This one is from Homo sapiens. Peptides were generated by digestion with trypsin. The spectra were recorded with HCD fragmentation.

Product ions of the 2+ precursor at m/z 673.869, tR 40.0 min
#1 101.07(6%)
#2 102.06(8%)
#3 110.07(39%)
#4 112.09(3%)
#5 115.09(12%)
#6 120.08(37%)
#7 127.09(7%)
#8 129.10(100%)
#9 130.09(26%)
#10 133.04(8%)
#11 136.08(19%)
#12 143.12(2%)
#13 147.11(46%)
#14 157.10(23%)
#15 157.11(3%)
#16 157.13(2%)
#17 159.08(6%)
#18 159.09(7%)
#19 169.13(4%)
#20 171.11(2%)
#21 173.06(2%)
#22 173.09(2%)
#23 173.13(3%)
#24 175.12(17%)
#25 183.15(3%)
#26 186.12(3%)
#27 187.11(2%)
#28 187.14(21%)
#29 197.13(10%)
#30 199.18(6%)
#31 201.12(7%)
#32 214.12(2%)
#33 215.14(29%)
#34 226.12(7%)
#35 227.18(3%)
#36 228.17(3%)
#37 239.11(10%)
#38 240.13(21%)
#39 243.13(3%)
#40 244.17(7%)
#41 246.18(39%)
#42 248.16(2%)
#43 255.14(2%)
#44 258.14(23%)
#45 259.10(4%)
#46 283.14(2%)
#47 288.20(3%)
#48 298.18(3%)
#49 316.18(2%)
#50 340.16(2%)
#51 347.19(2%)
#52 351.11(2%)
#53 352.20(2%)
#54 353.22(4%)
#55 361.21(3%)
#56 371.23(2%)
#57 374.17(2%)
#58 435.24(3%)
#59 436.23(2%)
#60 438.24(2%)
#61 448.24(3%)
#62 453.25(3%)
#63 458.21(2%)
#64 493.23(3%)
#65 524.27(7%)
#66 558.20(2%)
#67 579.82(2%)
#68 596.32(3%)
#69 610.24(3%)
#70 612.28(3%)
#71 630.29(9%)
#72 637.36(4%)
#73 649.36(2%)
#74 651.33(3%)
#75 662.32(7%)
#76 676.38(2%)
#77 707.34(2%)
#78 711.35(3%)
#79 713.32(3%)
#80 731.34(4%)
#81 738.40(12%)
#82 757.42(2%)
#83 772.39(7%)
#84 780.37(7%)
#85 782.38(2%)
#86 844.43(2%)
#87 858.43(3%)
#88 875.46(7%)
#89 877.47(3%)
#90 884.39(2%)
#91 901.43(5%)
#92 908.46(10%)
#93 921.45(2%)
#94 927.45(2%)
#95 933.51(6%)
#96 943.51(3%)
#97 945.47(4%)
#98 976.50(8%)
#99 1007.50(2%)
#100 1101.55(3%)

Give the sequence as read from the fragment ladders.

With m/z 673.869 and charge 2+, the precursor has a neutral mass of 1345.723 Da.

y ions read from the C-terminal end; the starting point is water plus a proton (19.018):
y1 147.11: +128.09 = K
y2 246.18: +99.07 = V
y3 361.21: +115.03 = D
y4 524.27: +163.06 = Y
y6 738.40: +214.13 = perhaps L/I + T (order unknown)
y7 875.46: +137.06 = H
Between the last y ion and the whole peptide (MH+): 471.27 = a gap of unknown composition

In the b series, reading runs from the N-terminus and begins at a proton (1.007):
b 157.10: +156.09 = perhaps R, or G + V (order unknown)
b 258.14: +101.04 = T
b 371.23: +113.09 = L/I
b 1101.55: +730.32 = a gap of unknown composition
Remaining mass between the last b ion and MH+ - H2O: 227.17 = perhaps K + V (order unknown)

The complement of y 875.46 lies 101.05 from b 371.23: T

These steps get as far as [156.09 Da]TLTH[214.13 Da]YDVK, leaving the gaps open. Any L could be I.

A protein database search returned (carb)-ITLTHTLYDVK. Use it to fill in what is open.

The gap of 156.09 is (carb)-I, calculated 156.090.
The gap of 214.13 is TL, calculated 214.132.
Calculated mass 1345.724 Da; observed 1345.723 Da.

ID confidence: secure, 99%
Peak annotations: 147.11: y1; 246.18: y2; 361.21: y3; 524.27: y4; 738.40: y6; 875.46: y7; 438.24: y7^2; 157.10: b1; 258.14: b2; 371.23: b3; 1101.55: b9; 130.09: y1-NH3; 228.17: y2-H2O; 858.43: y7-NH3; 240.13: b2-H2O; 353.22: b3-H2O; 129.10: a1; 187.14: internal TL-CO; 197.13: internal TL-H2O; 215.14: internal TL; 239.11: internal TH; 298.18: internal TLT-H2O; 316.18: internal TLT; 340.16: internal THT; 352.20: internal LTH; 453.25: internal TLTH; 493.23: internal TLYD; 110.07: imm. H; 136.08: imm. Y